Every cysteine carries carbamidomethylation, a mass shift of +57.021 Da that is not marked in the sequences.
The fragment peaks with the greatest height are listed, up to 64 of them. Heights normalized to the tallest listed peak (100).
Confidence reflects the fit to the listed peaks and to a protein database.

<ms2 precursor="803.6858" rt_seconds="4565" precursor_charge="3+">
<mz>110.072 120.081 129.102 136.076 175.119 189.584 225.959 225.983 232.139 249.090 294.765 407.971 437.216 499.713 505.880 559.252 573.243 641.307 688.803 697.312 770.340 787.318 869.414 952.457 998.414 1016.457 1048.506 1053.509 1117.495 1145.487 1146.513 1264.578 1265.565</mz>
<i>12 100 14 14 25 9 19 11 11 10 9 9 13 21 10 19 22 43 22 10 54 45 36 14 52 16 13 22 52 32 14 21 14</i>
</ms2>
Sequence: AVDRDDDPNFFTM[+15.9949]VEGFFDR (prob. 99%)
Modifications: oxidation on M13; Chemical formula: C106H149N27O36S; Mass error: -1.0 ppm; Backbone bonds with an ion: 10 of 19; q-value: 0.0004; Precursor neutral mass: 2408.036 Da; Specificity: one end was not made by the enzyme; Order not fixed by the main ion series: A1-D7, P8-N9, G16-F17, F18-D19
What each peak is:
- y1, 175.119
- y3, 437.216
- y5, 641.307
- y6, 770.340
- y7, 869.414
- y8, 1016.457
- y9, 1117.495
- y9(2+), 559.252
- y10, 1264.578
- b7, 787.318
- b9, 998.414
- b9(2+), 499.713
- b10, 1145.487
- b10(2+), 573.243
- b12(2+), 697.312
- y8-CH4SO, 952.457
- b12-NH3(2+), 688.803
- internal-TM[+15.9949], 249.090
- imm F, 120.081

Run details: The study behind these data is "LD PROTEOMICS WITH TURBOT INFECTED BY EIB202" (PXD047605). The analysed material came from Scophthalmus maximus. Conditions of this sample: material: liver lipid droplets; time: 48 hours post-injection; treatment: PBS injection (control). The enzyme used for digestion was trypsin. Instrument = Q Exactive HF; fragmentation = HCD.